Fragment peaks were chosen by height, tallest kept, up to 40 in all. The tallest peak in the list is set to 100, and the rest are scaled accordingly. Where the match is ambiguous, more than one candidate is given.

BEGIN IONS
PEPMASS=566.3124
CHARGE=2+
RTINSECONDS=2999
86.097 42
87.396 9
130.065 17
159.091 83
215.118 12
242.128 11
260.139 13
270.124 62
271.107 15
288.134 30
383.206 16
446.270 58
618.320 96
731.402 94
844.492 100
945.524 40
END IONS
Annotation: {"86.097": "Imm-L/I", "159.091": "Imm-W", "260.139": "a2", "270.124": "b2-H2O", "288.134": "b2", "383.206": "b3-H2O", "446.270": "y4", "618.320": "y6", "731.402": "y7", "844.492": "y8", "945.524": "y9"}
ID: WTLLGDALSR
Estimated confidence: near certain
Theoretical neutral mass: 1130.6084 Da
Error: +1.6 ppm
Matched intensity: 91%
Cleavages seen: 5 of 9
Organism: Amycolatopsis mediterranei

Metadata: Sample from Amycolatopsis mediterranei S699. Sample conditions: material: cells. Digestion enzyme: trypsin. Data acquired on Q Exactive.